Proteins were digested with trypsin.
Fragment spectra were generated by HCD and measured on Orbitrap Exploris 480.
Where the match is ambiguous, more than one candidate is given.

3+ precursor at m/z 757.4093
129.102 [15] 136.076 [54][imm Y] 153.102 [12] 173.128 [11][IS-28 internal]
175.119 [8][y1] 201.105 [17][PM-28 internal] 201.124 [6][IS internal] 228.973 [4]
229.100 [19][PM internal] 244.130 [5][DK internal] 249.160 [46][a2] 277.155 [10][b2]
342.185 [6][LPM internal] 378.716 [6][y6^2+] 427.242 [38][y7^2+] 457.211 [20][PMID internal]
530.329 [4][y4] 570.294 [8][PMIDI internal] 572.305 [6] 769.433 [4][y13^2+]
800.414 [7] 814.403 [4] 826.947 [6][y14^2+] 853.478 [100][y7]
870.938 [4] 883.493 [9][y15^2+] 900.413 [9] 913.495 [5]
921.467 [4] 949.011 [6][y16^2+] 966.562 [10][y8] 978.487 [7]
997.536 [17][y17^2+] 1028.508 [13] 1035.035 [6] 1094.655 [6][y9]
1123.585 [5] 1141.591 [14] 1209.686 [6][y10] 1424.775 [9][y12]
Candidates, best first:
1) YLPMIDISQDKIPPEILER: 99%
Mods: none; Monoisotopic mass: 2269.2028 Da; Precursor mass error: +1.4 ppm; Intensity explained: 79%; Cleavages seen: 13 of 18; Precursor neutral mass: 2269.206 Da